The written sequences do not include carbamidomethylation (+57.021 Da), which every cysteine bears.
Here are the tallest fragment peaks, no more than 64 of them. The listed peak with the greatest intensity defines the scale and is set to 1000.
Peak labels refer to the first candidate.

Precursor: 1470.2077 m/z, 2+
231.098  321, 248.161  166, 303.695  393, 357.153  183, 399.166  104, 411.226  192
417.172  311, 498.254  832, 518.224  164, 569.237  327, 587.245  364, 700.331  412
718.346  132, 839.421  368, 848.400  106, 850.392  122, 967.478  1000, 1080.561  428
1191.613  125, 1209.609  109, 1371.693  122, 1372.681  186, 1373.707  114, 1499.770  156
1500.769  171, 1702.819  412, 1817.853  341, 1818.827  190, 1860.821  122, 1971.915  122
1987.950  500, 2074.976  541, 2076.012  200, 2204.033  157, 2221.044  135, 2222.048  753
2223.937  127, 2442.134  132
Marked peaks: b2 (231.10) | y2 (248.16) | GANN internal (357.15) | b3-H2O (399.17) | y3 (411.23) | b3 (417.17) | y4 (498.25) | b4 (518.22) | b5-H2O (587.25) | b6-H2O (700.33) | b6 (718.35) | y7 (839.42) | y9 (967.48) | y10 (1080.56) | y11-H2O (1191.61) | y11 (1209.61) | y12 (1372.68) | y13 (1500.77) | y15 (1702.82) | y16 (1817.85) | y18 (1987.95) | y19 (2074.98) | y20-H2O (2204.03) | y20 (2222.05) | b22 (2442.13)
Ranked matches: {"TEWTSIFSGLDSDKYQ(+0.98)IGANNISYTK": "fairly confident"}
Molecular formula: C131H195N31O46; Backbone bonds with an ion: 17 of 25; Neutral mass: 2938.401 Da

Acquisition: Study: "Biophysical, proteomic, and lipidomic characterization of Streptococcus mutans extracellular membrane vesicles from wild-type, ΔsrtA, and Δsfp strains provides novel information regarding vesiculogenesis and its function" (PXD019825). Sampled organism(s): Streptococcus mutans serotype C. The sample: material: cytoplasmic membrane; medium: Terleckyj defined medium; genotype: srtA deletion. Digestion protease: trypsin. Measured on Q Exactive HF.